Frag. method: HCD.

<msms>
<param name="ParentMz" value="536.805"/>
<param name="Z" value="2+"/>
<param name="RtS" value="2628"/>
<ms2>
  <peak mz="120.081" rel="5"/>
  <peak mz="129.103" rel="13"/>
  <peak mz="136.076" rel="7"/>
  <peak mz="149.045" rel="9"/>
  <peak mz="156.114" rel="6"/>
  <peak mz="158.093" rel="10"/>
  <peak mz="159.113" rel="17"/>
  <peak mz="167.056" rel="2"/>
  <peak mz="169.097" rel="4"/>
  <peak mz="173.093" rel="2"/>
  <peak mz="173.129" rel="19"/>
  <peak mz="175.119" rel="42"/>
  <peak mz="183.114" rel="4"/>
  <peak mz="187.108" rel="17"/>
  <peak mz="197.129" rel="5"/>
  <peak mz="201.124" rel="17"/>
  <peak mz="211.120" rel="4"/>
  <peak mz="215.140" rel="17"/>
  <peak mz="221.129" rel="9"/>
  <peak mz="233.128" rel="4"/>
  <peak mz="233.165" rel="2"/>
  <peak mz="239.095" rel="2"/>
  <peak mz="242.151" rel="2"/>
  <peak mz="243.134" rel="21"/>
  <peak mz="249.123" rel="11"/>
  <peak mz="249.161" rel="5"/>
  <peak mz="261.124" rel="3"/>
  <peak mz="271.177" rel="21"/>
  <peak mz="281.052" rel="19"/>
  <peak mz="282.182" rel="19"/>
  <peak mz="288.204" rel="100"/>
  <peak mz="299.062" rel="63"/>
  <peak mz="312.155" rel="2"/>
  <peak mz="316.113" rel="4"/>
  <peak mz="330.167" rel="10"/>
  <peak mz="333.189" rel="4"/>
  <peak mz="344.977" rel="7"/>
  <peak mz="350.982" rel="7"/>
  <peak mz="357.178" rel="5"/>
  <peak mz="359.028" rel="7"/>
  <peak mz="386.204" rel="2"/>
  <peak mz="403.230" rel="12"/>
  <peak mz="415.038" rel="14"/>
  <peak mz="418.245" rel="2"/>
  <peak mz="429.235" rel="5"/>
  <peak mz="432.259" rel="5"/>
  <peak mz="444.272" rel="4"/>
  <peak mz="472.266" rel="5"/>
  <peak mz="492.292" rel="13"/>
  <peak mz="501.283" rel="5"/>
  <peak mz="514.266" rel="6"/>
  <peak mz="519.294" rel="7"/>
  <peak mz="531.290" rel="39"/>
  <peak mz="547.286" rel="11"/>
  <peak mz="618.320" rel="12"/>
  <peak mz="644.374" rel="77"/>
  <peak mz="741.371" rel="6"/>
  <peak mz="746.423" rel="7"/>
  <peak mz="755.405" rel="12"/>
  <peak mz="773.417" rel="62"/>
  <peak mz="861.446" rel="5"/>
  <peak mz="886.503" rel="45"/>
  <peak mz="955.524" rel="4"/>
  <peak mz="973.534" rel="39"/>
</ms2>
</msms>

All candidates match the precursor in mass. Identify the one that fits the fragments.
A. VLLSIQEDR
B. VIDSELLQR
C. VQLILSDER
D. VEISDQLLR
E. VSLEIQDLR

Answer: E

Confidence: firm, 99%
Ion assignments: 288.204 is y2, 644.374 is y5, 773.417 is y6, 886.503 is y7, 175.119 is y1, 973.534 is y8, 531.290 is y4, 271.177 is y2-17, 243.134 is int LE, 173.129 is int SL-28, 282.182 is b3-18, 201.124 is int SL, 187.108 is b2, 159.113 is a2, 215.140 is int LE-28, 755.405 is y6-18, 403.230 is y3, 330.167 is int SLE, 158.093 is y1-17, 514.266 is y4-17, 429.235 is b4, 357.178 is int IQD, 183.114 is int SL-18, 169.097 is b2-18, 955.524 is y8-18, 242.151 is int IQ, 312.155 is int SLE-18, 386.204 is y3-17